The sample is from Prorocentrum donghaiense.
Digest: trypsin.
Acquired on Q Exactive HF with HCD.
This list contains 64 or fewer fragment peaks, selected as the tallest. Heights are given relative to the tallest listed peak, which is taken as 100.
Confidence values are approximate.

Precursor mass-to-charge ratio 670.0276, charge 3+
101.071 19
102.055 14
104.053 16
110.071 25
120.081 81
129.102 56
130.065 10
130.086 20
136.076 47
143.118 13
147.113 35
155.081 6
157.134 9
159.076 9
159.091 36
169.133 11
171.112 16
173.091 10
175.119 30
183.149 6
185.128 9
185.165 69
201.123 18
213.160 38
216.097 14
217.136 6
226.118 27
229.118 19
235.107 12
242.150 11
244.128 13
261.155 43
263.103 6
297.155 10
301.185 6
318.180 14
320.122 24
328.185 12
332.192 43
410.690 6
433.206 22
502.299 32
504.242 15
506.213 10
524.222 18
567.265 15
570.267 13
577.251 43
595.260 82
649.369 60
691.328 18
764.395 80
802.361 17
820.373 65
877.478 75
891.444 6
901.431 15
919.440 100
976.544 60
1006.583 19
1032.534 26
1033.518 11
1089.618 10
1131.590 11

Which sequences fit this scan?
1. EAWHAPQVIVIDFGLANK (0.99)

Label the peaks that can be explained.
919.440,b8
595.260,b5
120.081,imm F
764.395,y7
877.478,y8
185.165,internal VI-CO
820.373,b7
649.369,y6
976.544,y9
129.102,y1-H2O
261.155,y2
332.192,y3
577.251,b5-H2O
213.160,internal VI
159.091,imm W
147.113,y1
502.299,y5
226.118,internal PQ
1032.534,b9
110.071,imm H
320.122,internal DFG
433.206,internal IDFG
130.086,y1-NH3
101.071,imm Q
229.118,internal ID
524.222,b4
201.123,internal ID-CO
802.361,b7-H2O
171.112,internal GL
567.265,a5
901.431,b8-H2O
102.055,a1
318.180,internal FGL
244.128,y2-NH3
143.118,internal GL-CO
328.185,internal VID
235.107,internal DF-CO
242.150,internal GLA
1131.590,b10
297.155,internal APQ
506.213,b4-H2O
1089.618,y10
173.091,a2
157.134,internal LA-CO
185.128,internal LA
410.690,b7(2+)
891.444,a8
263.103,internal DF